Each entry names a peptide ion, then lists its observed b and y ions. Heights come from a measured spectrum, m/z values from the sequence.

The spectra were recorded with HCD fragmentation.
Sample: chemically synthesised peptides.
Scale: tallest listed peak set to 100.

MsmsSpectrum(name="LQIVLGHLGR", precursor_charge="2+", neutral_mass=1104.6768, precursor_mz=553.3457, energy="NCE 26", peak_list=[(175.119,10,"y1"),(232.140,5,"y2"),(242.150,97,"b2"),(345.224,11,"y3"),(355.234,34,"b3"),(376.232,4,"y7^2+"),(432.774,21,"y8^2+"),(454.302,40,"b4"),(482.283,14,"y4"),(496.804,17,"y9^2+"),(539.305,65,"y5"),(567.386,11,"b5"),(652.389,58,"y6"),(751.457,70,"y7"),(864.541,100,"y8")])

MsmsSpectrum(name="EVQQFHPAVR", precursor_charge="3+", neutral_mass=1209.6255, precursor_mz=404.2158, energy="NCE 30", peak_list=[(175.119,13,"y1"),(221.642,8,"y4^2+"),(229.118,2,"b2"),(274.187,2,"y2"),(290.172,13,"y5^2+"),(345.224,6,"y3"),(363.706,5,"y6^2+"),(427.735,3,"y7^2+"),(442.277,100,"y4"),(491.764,1,"y8^2+"),(579.336,15,"y5"),(726.405,10,"y6"),(854.463,1,"y7")])

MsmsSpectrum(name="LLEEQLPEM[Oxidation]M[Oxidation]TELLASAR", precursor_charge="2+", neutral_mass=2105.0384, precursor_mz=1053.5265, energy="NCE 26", peak_list=[(175.119,2,"y1"),(227.175,6,"b2"),(246.156,3,"y2"),(333.188,10,"y3"),(356.218,6,"b3"),(404.225,11,"y4"),(485.261,7,"b4"),(517.309,6,"y5"),(613.319,26,"b5"),(630.393,4,"y6"),(690.828,23,"y12^2+"),(726.403,29,"b6"),(747.371,11,"y13^2+"),(759.436,2,"y7"),(811.400,3,"y14^2+"),(823.456,1,"b7"),(860.484,3,"y8"),(875.921,2,"y15^2+"),(940.442,4,"y16^2+"),(952.499,1,"b8"),(996.984,1,"y17^2+"),(1007.519,3,"y9"),(1099.534,1,"b9"),(1154.554,3,"y10"),(1246.569,1,"b10"),(1283.597,2,"y11"),(1380.650,100,"y12"),(1476.660,1,"b12"),(1493.734,13,"y13"),(1589.744,1,"b13"),(1621.792,3,"y14"),(1702.828,1,"b14"),(1750.835,1,"y15"),(1773.865,1,"b15")])